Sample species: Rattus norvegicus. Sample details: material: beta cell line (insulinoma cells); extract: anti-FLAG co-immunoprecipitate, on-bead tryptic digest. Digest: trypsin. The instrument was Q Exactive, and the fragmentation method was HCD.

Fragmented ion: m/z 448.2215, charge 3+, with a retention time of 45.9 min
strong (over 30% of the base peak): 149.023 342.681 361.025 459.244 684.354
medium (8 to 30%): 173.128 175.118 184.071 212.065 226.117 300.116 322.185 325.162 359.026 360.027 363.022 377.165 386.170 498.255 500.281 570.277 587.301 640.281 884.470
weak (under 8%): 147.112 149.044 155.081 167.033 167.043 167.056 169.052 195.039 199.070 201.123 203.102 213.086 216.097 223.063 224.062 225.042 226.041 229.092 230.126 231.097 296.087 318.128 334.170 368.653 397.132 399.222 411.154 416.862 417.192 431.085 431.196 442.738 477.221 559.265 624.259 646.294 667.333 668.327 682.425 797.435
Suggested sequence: NNTESLPQHFR
Confidence in the match: 99%
Elemental formula: C57H87N19O19
Calculated monoisotopic mass: 1341.6426 Da
Precursor mass error: +0.1 ppm
Explained intensity: 56%
Bond coverage: 8 of 10
Order not shown by the fragments: T3-E4
Matched peaks: 173.128 [internal SL-CO], 175.118 [y1], 201.123 [internal SL], 203.102 [internal TE-CO], 212.065 [b2-NH3], 213.086 [internal TE-H2O], 216.097 [internal NT], 226.117 [internal PQ], 229.092 [b2], 230.126 [y3++], 231.097 [internal TE], 300.116 [internal TES-H2O], 318.128 [internal TES], 322.185 [y2], 334.170 [y5-NH3++], 342.681 [y5++], 399.222 [y6++], 442.738 [y7++], 459.244 [y3], 498.255 [y8-H2O++], 570.277 [y4-NH3], 587.301 [y4], 667.333 [y5-NH3], 684.354 [y5], 797.435 [y6], 884.470 [y7]